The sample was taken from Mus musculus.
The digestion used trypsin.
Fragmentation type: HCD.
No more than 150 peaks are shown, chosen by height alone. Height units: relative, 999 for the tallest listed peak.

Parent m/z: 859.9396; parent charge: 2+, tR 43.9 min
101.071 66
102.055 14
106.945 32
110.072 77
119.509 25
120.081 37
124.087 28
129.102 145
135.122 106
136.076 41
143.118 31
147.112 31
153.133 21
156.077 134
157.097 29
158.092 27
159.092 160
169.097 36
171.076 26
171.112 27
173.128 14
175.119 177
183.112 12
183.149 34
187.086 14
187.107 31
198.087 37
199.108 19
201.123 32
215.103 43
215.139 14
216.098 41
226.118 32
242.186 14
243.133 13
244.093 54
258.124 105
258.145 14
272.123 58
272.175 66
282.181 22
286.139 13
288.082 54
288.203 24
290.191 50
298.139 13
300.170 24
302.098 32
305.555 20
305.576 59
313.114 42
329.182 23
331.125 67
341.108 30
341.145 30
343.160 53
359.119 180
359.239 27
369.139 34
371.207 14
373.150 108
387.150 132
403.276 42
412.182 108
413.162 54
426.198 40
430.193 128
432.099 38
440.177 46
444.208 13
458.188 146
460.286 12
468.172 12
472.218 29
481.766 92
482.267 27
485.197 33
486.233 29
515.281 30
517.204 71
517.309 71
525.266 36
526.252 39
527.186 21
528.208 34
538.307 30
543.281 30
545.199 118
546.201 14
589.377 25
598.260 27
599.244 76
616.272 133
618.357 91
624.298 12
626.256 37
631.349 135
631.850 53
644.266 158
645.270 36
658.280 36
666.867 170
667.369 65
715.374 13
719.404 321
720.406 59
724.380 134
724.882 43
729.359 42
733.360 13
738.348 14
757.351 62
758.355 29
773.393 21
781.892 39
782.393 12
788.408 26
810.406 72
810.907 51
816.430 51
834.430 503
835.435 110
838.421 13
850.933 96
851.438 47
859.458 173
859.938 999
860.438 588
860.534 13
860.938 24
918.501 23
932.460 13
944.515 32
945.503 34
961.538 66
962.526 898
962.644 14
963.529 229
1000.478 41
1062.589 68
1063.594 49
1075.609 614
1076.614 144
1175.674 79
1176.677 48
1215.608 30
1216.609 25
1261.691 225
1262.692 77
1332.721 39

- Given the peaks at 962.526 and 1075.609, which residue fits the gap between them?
  It works out to 113.083, which fits leucine or isoleucine (L/I) (residue mass 113.084).

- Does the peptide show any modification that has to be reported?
  No.

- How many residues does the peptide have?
  It has 16 residues.

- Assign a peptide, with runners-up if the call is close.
  VGDDAWIKDTTGTALR [0.99]

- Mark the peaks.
  175.119 → y1
288.203 → y2
359.239 → y3
460.286 → y4
517.309 → y5
618.357 → y6
719.404 → y7
834.430 → y8
962.526 → y9
481.766 → y9^2+
1075.609 → y10
538.307 → y10^2+
1261.691 → y11
631.349 → y11^2+
1332.721 → y12
666.867 → y12^2+
724.380 → y13^2+
781.892 → y14^2+
810.406 → y15^2+
157.097 → b2
272.123 → b3
387.150 → b4
458.188 → b5
644.266 → b6
757.351 → b7
1000.478 → b9
158.092 → y1-NH3
944.515 → y9-H2O
945.503 → y9-NH3
715.374 → y13-H2O^2+
369.139 → b4-H2O
440.177 → b5-H2O
626.256 → b6-H2O
129.102 → a2
430.193 → a5
616.272 → a6
729.359 → a7
850.933 → parent-H2O^2+
859.938 → parent^2+
242.186 → IK internal
258.124 → AW internal
272.175 → WI-CO internal
288.082 → GDD internal
300.170 → WI internal
302.098 → DDA internal
359.119 → GDDA internal
371.207 → AWI internal
373.150 → DAW internal
486.233 → DAWI internal
159.092 → Imm-W
482.267 → y9^2+ isotope
631.850 → y11^2+ isotope
645.270 → b6 isotope
667.369 → y12^2+ isotope
720.406 → y7 isotope
724.882 → y13^2+ isotope
758.355 → b7 isotope
782.393 → y14^2+ isotope
810.907 → y15^2+ isotope
835.435 → y8 isotope
851.438 → parent-H2O^2+ isotope
860.438 → parent^2+ isotope
860.938 → parent^2+ 2nd isotope
963.529 → y9 isotope
1076.614 → y10 isotope
1262.692 → y11 isotope

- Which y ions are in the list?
  y1, y2, y3, y4, y5, y6, y7, y8, y9, y10, y11, y12, y13, y14 and y15.

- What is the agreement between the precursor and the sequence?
  The theoretical m/z is 859.9390, which gives an error of +0.7 ppm.

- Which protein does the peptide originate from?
  Titin (Ttn, A2ASS6), residues 22503 to 22518.

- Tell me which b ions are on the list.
  b2, b3, b4, b5, b6, b7 and b9.